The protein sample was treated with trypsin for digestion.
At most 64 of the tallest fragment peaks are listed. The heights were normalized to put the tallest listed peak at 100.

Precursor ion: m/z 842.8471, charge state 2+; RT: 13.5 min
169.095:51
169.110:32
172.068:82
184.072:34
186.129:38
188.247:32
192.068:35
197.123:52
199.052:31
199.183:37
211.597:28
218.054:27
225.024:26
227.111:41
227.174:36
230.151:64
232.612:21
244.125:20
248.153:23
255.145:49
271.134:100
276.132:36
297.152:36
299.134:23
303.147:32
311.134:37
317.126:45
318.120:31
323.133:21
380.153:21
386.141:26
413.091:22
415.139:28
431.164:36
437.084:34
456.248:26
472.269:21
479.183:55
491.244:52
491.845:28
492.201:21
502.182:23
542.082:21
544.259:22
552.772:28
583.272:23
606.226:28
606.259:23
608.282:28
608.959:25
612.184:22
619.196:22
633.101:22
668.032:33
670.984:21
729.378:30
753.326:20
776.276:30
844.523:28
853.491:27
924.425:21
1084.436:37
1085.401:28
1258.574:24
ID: GNVC[+57.0215]GLC[+57.0215]GNFDDQTK
Assignment confidence: 99%
Modifications: carbamidomethylation on C4 and carbamidomethylation on C7
Formula: C67H105N21O26S2
Theoretical neutral mass: 1683.6981 Da
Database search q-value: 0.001
Measured neutral mass: 1683.680 Da
Assignments:
248.153,y2
491.244,y4
606.259,y5
753.326,y6
1084.436,y9
172.068,b2
271.134,b3
431.164,b4
230.151,y2-H2O
317.126,int VC[+57.0215]G